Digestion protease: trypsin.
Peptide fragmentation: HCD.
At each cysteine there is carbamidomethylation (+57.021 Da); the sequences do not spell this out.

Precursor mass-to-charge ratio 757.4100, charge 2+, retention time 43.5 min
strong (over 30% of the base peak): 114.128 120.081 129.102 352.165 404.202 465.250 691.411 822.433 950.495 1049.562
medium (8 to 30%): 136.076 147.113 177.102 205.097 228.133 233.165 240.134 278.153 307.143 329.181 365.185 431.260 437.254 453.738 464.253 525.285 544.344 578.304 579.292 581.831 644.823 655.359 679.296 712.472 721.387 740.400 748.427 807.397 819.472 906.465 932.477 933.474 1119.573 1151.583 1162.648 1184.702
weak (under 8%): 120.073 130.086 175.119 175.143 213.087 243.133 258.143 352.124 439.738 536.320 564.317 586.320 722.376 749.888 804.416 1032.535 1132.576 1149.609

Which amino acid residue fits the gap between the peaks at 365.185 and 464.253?
Observed 99.068, residue mass 99.068, matched to valine (V).

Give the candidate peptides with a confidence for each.
GFFLVQTKEVSMK
Estimated probability: 0.99

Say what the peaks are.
{"y1": 147.11, "y2": 278.15, "y3": 365.19, "y4": 464.25, "y6": 721.39, "y7": 822.43, "y8": 950.50, "y9": 1049.56, "y9(2+)": 525.29, "y10": 1162.65, "y10(2+)": 581.83, "y11(2+)": 655.36, "b2": 205.10, "b3": 352.17, "b4": 465.25, "b5": 564.32, "y1-H2O": 129.10, "y1-NH3": 130.09, "y8-H2O": 932.48, "y8-NH3": 933.47, "a2": 177.10, "a4": 437.25, "a5": 536.32, "int(VQ)": 228.13, "int(KE-H2O)": 240.13, "int(KE)": 258.14, "int(VQT)": 329.18, "imm F": 120.08}

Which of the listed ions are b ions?
b2, b3, b4 and b5.